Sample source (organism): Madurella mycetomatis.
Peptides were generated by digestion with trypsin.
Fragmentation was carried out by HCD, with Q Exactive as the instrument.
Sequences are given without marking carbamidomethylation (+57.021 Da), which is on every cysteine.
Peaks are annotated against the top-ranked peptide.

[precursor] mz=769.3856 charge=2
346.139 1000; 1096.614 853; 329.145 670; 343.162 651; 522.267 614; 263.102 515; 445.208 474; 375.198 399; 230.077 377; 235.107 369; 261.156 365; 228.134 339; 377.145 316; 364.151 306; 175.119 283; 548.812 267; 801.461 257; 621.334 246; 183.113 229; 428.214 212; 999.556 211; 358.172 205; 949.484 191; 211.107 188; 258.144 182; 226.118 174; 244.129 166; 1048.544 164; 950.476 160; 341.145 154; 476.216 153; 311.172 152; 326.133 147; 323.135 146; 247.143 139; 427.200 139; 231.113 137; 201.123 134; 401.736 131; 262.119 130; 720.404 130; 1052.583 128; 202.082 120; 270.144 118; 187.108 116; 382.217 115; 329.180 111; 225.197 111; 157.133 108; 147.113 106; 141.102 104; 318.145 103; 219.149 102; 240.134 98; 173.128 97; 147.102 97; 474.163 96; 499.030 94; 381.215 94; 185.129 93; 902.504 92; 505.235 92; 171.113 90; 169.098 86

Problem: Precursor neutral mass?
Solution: The calculation (m/z − 1.00728) × 2 returns 1536.757 Da.

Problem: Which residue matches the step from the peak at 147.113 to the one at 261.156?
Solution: The two peaks differ by 114.043; this matches asparagine (N), residue mass 114.043.

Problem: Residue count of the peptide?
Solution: It contains 13 residues.

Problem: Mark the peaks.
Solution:
* 147.113 = y1+ +K
* 261.156 = y2+ +N
* 375.198 = y3+ +N
* 522.267 = y4+ +F
* 621.334 = y5+ +V
* 720.404 = y6+ +V
* 1048.544 = y9+ +VND
* 228.134 = b2+ +LN
* 343.162 = b3+ +D
* 244.129 = y2-NH3+
* 358.172 = y3-NH3+
* 505.235 = y4-NH3+
* 211.107 = b2-NH3+
* 326.133 = b3-NH3+
* 329.145 = internal-VND
* 377.145 = internal-NDF
* 428.214 = internal-VNDV
* 476.216 = internal-NDFV

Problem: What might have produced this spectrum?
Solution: {"LNDFVNDVVFNNK": "99%"}

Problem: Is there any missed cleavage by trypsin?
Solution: Count: 0.

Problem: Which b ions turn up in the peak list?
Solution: b2 and b3.

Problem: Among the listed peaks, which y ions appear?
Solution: y1, y2, y3, y4, y5, y6 and y9.

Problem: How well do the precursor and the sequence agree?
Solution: Referenced to the computed m/z of 769.3859, the error is -0.4 ppm.